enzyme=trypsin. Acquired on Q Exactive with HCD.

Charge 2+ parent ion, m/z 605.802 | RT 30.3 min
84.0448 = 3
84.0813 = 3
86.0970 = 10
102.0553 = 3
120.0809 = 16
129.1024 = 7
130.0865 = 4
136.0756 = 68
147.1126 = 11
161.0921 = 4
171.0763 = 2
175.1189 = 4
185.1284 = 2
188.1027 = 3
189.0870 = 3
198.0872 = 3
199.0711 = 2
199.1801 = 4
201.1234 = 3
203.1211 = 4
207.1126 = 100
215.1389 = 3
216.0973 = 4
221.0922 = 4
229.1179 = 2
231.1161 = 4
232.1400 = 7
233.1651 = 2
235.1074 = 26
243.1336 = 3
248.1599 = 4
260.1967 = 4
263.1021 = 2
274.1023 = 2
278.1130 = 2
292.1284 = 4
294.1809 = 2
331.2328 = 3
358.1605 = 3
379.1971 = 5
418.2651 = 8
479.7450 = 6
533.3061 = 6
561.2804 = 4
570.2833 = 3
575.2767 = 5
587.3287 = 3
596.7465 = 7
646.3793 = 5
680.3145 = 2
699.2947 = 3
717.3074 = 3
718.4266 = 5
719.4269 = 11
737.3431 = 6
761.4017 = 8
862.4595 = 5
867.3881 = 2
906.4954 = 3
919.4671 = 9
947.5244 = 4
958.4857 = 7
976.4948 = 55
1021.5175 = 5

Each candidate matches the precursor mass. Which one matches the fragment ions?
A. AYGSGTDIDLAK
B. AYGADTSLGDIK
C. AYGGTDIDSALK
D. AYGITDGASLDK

AYGGTDIDSALK, candidate C.

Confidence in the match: 0.99
Peak annotations: 84.0813 imm(K-NH3) | 86.0970 imm(L/I) | 129.1024 y1-H2O | 130.0865 y1-NH3 | 136.0756 imm(Y) | 147.1126 y1 | 185.1284 AL internal | 198.0872 GGT-H2O internal | 201.1234 DI-CO internal | 207.1126 a2 | 216.0973 GGT internal | 221.0922 YG internal | 229.1179 DI internal | 235.1074 b2 | 260.1967 y2 | 274.1023 GTD internal | 278.1130 YGG internal | 292.1284 b3 | 331.2328 y3 | 418.2651 y4 | 479.7450 y10-H2O++ | 561.2804 y11-H2O++ | 570.2833 y11++ | 646.3793 y6 | 761.4017 y7 | 862.4595 y8 | 919.4671 y9 | 958.4857 y10-H2O | 976.4948 y10